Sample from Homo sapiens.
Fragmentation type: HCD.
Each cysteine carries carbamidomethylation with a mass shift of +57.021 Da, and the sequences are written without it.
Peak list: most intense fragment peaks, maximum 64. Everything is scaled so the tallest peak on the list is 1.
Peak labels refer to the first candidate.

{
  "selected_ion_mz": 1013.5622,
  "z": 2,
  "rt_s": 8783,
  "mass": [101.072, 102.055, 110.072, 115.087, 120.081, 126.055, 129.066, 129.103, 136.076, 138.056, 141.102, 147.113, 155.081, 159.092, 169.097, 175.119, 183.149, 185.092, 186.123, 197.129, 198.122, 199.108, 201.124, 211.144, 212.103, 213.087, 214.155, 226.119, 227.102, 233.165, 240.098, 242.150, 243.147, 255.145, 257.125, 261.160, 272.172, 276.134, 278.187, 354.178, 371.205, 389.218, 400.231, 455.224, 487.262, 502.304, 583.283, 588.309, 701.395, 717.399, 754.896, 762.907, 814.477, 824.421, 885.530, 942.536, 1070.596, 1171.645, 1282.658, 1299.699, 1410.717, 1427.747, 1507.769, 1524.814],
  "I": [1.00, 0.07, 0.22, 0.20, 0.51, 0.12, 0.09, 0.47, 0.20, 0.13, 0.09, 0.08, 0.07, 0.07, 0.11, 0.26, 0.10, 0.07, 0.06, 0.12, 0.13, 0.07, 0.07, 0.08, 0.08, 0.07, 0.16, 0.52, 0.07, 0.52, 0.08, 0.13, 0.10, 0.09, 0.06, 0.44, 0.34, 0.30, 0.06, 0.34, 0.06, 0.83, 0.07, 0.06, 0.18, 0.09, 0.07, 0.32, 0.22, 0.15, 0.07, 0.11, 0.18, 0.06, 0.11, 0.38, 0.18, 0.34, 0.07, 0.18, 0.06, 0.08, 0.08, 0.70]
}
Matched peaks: y1 (175.119), y2 (272.172), y3 (400.231), y4 (487.262), y5 (588.309), y6 (701.395), y7 (814.477), y9 (942.536), y10 (1070.596), y11 (1171.645), y12 (1299.699), y14 (1524.814), y14^2 (762.907), b2 (261.160), b3 (389.218), b4 (502.304), y2-NH3 (255.145), b2-H2O (243.147), b3-H2O (371.205), a2 (233.165), int GA (129.066), int LP-CO (183.149), int PQ-CO (198.122), int LP (211.144), int QL-CO (214.155), int PQ (226.119), int QL (242.150), int QQ (257.125), int FQ (276.134), int PQQ (354.178), int PQQT (455.224), int PQQTQ (583.283), imm(Q) (101.072), imm(F) (120.081)
Interpretation: LFQLPQQTQGALLTSQPR
Confidence: confident
Chemical formula: C90H148N26O27; Protein: POU domain, class 2, transcription factor 2 (POU2F2, P09086); Neutral mass: 2025.110 Da; Residues the ladder does not order: L1-F2, P5-Q6, G10-A11